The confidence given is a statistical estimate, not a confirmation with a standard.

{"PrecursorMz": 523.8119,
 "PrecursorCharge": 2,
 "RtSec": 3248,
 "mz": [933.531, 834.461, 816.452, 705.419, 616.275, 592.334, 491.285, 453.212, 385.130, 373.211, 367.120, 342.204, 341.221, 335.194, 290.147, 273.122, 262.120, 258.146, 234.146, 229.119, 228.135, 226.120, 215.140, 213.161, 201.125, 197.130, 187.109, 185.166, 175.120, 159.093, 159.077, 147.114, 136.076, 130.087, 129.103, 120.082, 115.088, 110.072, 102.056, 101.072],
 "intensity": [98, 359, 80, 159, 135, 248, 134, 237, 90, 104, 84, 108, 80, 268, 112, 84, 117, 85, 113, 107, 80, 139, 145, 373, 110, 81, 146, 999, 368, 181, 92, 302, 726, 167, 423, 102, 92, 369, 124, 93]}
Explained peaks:
- immonium E, 102.056
- y1-H2O, 129.103
- y1-NH3, 130.087
- y1, 147.114
- internal TG, 159.077
- a2, 185.166
- internal IT-H2O, 197.130
- internal VT, 201.125
- b2, 213.161
- internal IT, 215.140
- internal VE, 229.119
- y2, 234.146
- internal TGV, 258.146
- y3, 335.194
- b3, 342.204
- y5, 491.285
- y6, 592.334
- y7, 705.419
- y8-H2O, 816.452
- y8, 834.461
- y9, 933.531
Shortlist:
1) IVEITGVTSK, secure, 99%
Chemical formula: C46H83N11O16 | Theoretical neutral mass: 1045.6019 Da | Precursor error: +7.0 ppm | Share of listed intensity explained: 58% | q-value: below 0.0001 | Source protein: T-complex protein 1 subunit delta (CAALFM_C402780WA, A0A1D8PLN3) | Position in protein: 376-385 | Protein's organism: Candida albicans | Measured neutral mass: 1045.609 Da

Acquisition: Source organism: Candida albicans. Experimental condition: material: isolated mitochondria; extract: FASP trypsin digest. Protein digestion was performed with trypsin. Spectra from LTQ Orbitrap Elite, fragmentation method HCD.